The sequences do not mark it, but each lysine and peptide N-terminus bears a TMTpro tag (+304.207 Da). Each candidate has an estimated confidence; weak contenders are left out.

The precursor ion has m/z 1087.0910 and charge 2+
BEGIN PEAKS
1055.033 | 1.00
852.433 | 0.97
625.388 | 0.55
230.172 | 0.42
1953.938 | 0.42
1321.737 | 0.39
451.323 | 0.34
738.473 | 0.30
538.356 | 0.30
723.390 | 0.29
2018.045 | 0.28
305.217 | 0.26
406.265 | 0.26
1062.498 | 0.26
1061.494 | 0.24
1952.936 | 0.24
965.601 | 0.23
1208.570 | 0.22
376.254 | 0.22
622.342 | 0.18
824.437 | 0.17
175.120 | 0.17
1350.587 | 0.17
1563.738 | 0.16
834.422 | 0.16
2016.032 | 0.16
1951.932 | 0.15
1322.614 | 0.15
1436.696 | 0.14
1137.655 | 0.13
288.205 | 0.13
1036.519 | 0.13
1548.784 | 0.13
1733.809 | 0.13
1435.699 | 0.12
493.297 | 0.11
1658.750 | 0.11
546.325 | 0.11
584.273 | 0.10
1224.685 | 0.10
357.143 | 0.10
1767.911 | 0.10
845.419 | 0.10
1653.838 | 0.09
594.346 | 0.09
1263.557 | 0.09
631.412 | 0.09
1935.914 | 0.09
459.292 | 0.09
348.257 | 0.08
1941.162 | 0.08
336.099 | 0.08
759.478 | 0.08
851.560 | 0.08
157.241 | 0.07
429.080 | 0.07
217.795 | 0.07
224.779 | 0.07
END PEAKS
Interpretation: TSETEPSGDNLLSSK
Match probability: 0.99
Lower-ranked matches: n/a
Elemental formula: C79[13C]14H155N19[15N]4O35 | Precursor error: +12.3 ppm | Matched intensity: 53% | Protein: Rho GTPase-activating protein 31 (Arhgap31, A6X8Z5) | Residues: 1296-1310
Assignments: cleaved tag at 305.217 | PSGD internal at 357.143 | b1 at 406.265 | y1 at 451.323 | b2 at 493.297 | y2 at 538.356 | PSGDNL internal at 584.273 | a3 at 594.346 | b3 at 622.342 | y3 at 625.388 | b4 at 723.390 | y4 at 738.473 | a5 at 824.437 | b5-H2O at 834.422 | y5 at 851.560 | b5 at 852.433 | y6 at 965.601 | b7 at 1036.519 | y8 at 1137.655 | b9 at 1208.570 | y9 at 1224.685 | y10 at 1321.737 | b10 at 1322.614 | b11 at 1435.699 | b11 iso1 at 1436.696 | b12 at 1548.784 | y14 at 1767.911
Further peaks fit a co-eluting peptide: AM(ox)SLVSSDSEGEQNELR (2+, m/z 1086.53): y1 at 175.120 | y2 at 288.205 | y7 at 845.419 | y9 at 1061.494 | y11 at 1263.557 | y12 at 1350.587

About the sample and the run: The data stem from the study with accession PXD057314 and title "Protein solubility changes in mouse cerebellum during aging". Organism: Mus musculus. Experimental condition: run type: fraction series; material: cerebellum; fraction: 54. Peptides were generated by digestion with trypsin. The fragmentation method was HCD, and the measurements were made on Orbitrap Exploris 480.